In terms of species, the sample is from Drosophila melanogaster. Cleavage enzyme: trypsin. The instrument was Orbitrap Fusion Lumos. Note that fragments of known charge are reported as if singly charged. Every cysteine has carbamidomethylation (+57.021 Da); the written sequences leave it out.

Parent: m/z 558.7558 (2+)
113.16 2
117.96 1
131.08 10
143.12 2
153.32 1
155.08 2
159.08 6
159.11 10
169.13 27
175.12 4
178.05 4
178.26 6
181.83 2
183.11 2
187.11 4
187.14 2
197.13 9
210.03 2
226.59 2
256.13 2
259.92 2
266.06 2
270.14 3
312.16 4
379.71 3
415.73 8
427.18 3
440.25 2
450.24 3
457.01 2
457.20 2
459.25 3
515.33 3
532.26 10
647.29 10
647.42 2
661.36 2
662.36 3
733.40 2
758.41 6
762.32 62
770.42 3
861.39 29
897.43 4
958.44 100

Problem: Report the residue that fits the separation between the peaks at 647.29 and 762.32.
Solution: Delta = 115.03; match: aspartate (D) (residue mass 115.03).

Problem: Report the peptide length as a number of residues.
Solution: 10 residues in total.

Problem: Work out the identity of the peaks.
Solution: y1 +R at 175.12; y4 +NGW at 532.26; y5 +D at 647.29; y6 +D at 762.32; y7 +V at 861.39; y8 +P at 958.44; b2 +SA at 159.08; b3 +P at 256.13; a2 at 131.08; internal-PV-CO at 169.13; internal-PV at 197.13; internal-PVD at 312.16; internal-PVDD at 427.18

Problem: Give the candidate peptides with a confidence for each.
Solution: SAPVDDNGWR, 0.99

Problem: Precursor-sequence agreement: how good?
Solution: Theoretical m/z 558.7571; mass error -2.3 ppm.

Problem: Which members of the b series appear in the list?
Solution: b2 and b3.

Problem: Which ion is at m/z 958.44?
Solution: That peak, m/z 958.44, is y8: the last 8 residues (PVDDNGWR), charge 1+.